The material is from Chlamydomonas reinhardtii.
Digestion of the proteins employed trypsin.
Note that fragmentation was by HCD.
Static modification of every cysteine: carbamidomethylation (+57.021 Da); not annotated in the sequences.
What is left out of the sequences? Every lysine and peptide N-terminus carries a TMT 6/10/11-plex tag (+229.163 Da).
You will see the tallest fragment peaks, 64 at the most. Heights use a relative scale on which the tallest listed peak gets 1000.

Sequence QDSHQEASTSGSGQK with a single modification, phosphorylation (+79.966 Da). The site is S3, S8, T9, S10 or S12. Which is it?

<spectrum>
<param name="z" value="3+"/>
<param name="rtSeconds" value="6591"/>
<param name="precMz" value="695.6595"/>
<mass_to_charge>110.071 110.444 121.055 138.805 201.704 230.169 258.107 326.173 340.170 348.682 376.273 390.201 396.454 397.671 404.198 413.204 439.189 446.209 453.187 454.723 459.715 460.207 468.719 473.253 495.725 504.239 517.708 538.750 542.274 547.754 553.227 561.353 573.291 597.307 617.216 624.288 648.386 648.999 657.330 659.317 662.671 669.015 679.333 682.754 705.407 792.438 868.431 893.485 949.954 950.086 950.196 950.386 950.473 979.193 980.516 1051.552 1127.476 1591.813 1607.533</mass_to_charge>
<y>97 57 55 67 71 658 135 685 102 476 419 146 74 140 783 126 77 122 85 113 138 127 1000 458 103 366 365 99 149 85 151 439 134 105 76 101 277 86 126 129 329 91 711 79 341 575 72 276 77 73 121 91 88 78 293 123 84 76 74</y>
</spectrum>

QDS(ph)HQEASTSGSGQK, with S3 as the site. S3 fits b_6^2 at 517.708, b_7^2 at 553.227 and y_8 at 980.516; the alternative, S8, fails to. There is a fit between b_6^2 at 517.708, y_7 at 893.485 and y_8 at 980.516 and S3, and none between b_6^2 at 517.708, y_7 at 893.485 and y_8 at 980.516 and T9. It is S3, and not S10, that fits b_6^2 at 517.708, y_6 at 792.438 and y_8 at 980.516.

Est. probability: 99%
Marked peaks: 110.071 = imm H | 230.169 = intact tag | 258.107 = int(QE) | 340.170 = b_4-H3PO4^2 | 376.273 = y_1 | 404.198 = b_5-H3PO4^2 | 453.187 = b_5^2 | 468.719 = b_6-H3PO4^2 | 473.253 = b_2 | 504.239 = b_7-H3PO4^2 | 517.708 = b_6^2 | 542.274 = b_3-H3PO4 | 547.754 = b_8-H3PO4^2 | 553.227 = b_7^2 | 561.353 = y_3 | 648.386 = y_4 | 679.333 = b_4-H3PO4 | 705.407 = y_5 | 792.438 = y_6 | 893.485 = y_7 | 980.516 = y_8 | 1051.552 = y_9